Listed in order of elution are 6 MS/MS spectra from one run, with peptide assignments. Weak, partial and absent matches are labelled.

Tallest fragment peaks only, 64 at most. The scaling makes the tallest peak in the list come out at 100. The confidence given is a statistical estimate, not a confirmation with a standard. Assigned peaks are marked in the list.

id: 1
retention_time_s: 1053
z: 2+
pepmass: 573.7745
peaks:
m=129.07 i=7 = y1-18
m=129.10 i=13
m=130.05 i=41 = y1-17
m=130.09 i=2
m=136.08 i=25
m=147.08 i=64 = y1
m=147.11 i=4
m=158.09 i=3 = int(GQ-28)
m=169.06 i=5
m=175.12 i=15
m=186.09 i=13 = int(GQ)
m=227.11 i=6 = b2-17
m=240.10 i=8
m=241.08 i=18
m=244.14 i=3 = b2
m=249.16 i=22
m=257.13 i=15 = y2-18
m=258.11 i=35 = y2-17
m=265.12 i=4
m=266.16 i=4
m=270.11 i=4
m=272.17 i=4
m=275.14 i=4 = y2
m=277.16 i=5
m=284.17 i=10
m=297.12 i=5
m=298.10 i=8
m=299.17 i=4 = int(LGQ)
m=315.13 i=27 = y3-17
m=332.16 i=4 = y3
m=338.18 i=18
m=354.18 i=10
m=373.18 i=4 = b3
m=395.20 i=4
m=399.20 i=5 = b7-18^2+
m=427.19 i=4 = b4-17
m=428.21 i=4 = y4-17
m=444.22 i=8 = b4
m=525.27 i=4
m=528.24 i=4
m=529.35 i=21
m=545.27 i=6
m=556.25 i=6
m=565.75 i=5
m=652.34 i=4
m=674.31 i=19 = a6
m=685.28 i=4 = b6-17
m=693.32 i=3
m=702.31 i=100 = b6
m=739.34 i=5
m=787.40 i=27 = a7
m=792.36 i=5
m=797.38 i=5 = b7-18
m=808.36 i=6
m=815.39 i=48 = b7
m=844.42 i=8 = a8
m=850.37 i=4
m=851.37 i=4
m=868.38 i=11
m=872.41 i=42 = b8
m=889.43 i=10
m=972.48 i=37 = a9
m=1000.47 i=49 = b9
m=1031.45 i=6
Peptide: SREAEELGQQ (99%)
Calculated monoisotopic mass: 1145.5313 Da | Explained intensity: 67% | Taxon: Homo sapiens

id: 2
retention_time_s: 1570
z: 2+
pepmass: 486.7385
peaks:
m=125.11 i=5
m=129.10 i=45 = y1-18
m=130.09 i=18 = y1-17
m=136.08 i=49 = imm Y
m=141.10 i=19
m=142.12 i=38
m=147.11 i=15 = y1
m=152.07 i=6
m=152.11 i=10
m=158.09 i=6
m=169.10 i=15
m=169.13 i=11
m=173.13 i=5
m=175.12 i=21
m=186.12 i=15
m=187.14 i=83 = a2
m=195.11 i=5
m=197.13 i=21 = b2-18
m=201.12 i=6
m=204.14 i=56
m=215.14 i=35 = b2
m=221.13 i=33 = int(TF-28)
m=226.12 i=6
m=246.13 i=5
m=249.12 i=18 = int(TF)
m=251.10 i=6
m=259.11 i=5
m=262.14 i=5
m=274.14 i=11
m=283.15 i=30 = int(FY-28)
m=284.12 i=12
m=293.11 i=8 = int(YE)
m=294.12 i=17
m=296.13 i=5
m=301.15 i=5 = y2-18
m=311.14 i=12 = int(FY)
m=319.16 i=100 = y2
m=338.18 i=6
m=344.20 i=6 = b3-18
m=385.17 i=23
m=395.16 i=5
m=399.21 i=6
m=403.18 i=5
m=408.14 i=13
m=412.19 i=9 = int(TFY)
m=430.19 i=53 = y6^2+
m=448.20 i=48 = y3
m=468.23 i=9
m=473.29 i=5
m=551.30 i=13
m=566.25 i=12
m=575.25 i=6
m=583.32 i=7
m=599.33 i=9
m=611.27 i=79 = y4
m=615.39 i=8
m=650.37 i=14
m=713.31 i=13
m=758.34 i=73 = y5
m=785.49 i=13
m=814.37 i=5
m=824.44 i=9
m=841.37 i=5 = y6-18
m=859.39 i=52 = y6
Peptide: ITFYED[Carbamidomethyl]K (70%)

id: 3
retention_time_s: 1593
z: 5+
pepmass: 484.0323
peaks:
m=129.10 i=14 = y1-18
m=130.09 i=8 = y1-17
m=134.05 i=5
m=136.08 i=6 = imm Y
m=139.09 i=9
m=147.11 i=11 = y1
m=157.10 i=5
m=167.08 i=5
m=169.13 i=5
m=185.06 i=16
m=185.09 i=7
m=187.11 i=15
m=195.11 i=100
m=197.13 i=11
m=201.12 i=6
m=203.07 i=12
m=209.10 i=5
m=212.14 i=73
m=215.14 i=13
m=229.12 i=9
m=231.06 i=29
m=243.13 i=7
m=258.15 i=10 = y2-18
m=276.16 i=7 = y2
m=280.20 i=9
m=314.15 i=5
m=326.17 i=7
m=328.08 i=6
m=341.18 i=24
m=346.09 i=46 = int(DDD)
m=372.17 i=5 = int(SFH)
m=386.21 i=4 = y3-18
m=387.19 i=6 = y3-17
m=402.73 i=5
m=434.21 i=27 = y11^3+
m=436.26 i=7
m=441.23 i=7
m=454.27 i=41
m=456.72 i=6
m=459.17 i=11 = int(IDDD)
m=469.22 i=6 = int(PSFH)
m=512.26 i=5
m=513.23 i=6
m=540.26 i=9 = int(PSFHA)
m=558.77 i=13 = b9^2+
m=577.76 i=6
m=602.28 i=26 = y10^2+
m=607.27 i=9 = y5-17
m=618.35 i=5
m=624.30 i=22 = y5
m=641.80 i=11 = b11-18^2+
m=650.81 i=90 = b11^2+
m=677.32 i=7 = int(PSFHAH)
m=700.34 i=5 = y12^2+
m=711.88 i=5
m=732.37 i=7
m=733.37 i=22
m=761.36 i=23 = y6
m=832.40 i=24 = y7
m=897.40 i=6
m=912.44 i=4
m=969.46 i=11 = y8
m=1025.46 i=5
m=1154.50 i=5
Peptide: [Carbamidomethyl]-KMEIIDDDVPSFHAHGYQEK (30%) / KMEIIDD[Carbamidomethyl]DVPSFHAHGYQEK (10%) / KMEIIDDD[Carbamidomethyl]VPSFHAHGYQEK (10%) / KMEIID[Carbamidomethyl]DDVPSFHAHGYQEK (10%)

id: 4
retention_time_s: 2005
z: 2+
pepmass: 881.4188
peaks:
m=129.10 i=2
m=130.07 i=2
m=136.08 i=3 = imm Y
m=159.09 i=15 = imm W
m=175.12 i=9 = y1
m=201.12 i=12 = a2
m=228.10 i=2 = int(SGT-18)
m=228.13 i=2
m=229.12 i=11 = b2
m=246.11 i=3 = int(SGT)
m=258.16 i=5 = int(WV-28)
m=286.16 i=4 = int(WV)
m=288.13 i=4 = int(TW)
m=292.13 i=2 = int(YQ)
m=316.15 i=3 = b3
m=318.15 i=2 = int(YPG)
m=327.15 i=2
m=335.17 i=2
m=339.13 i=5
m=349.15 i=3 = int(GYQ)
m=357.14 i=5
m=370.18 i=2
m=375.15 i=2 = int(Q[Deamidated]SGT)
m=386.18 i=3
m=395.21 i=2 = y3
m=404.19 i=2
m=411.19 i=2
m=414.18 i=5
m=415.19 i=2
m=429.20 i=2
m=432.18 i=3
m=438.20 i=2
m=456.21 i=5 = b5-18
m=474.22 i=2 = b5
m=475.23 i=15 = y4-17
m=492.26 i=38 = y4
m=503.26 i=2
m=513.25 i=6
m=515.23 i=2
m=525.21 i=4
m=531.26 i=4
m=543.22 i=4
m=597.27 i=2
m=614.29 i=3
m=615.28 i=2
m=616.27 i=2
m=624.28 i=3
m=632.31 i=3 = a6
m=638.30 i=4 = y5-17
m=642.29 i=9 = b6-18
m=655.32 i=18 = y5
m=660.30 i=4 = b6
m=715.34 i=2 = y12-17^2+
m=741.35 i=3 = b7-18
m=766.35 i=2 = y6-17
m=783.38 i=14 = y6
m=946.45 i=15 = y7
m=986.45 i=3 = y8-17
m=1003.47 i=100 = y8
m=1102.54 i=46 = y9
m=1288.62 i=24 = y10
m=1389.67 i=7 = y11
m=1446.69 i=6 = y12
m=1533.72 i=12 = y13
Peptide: VQ[Deamidated]SGTWVGYQYPGYR (98%)
Calculated monoisotopic mass: 1760.8158 Da | Explained intensity: 84% | Taxon: Homo sapiens

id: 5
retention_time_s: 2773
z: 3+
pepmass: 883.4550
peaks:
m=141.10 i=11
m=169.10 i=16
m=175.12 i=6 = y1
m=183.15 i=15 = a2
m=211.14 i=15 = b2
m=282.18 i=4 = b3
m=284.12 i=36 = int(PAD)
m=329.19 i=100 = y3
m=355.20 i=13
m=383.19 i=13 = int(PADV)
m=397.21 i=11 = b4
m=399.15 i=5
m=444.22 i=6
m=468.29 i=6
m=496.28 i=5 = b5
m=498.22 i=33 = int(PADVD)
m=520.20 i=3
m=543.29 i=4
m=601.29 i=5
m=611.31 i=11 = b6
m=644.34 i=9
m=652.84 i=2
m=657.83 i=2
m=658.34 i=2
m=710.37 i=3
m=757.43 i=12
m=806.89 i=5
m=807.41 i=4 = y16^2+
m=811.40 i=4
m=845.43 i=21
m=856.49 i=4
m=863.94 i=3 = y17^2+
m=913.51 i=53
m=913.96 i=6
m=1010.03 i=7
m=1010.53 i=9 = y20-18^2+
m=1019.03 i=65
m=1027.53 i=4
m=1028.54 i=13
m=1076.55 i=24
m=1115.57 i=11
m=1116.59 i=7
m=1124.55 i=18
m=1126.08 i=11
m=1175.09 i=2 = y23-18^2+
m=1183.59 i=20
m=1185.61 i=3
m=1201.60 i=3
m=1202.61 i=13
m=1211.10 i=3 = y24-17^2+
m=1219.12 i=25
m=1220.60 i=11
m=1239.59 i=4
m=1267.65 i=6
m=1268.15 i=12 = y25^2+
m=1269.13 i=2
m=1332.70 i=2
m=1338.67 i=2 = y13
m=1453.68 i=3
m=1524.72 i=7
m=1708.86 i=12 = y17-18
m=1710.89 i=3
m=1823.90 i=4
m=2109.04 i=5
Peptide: IPADVDPLTITSSLSSDGVLTVNGPR with an aluminium ion in place of three protons (+23.958 Da) (unlocalised) (40%)

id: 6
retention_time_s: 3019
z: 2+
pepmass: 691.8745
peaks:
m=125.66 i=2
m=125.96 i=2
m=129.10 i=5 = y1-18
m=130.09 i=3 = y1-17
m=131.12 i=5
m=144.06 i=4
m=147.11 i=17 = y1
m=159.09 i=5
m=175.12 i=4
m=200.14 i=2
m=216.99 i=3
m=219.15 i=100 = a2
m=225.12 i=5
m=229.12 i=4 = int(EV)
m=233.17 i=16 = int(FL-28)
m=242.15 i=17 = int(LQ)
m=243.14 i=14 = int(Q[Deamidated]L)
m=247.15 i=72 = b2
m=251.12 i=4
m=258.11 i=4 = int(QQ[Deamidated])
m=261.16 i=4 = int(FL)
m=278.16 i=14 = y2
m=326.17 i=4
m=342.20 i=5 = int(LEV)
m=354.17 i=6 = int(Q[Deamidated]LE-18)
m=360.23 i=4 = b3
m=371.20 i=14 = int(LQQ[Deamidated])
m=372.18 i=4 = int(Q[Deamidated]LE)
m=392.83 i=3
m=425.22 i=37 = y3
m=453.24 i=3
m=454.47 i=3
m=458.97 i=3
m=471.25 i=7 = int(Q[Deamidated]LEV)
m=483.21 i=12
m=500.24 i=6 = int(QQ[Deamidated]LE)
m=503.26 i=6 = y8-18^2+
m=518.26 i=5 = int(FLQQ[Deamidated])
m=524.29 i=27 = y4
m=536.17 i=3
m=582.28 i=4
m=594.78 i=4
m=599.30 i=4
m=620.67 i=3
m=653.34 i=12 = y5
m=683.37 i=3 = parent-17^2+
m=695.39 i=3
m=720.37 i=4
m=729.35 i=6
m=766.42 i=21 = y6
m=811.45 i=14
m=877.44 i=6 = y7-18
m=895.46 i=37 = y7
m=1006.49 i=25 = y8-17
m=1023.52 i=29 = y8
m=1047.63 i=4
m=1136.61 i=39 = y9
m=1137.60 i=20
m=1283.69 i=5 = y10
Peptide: VFLQQ[Deamidated]LEVFMK (99%)
Calculated monoisotopic mass: 1381.7316 Da | Explained intensity: 81% | Taxon: Homo sapiens

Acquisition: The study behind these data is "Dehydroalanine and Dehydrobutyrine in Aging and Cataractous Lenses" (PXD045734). Sample origin: Homo sapiens. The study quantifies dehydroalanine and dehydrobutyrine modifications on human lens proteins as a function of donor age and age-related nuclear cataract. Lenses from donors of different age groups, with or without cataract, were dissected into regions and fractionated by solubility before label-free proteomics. Conditions of this sample: material: lens fiber cells; extract: urea-insoluble fraction. Proteins were subjected to digestion with trypsin. Measured on Q Exactive (HCD).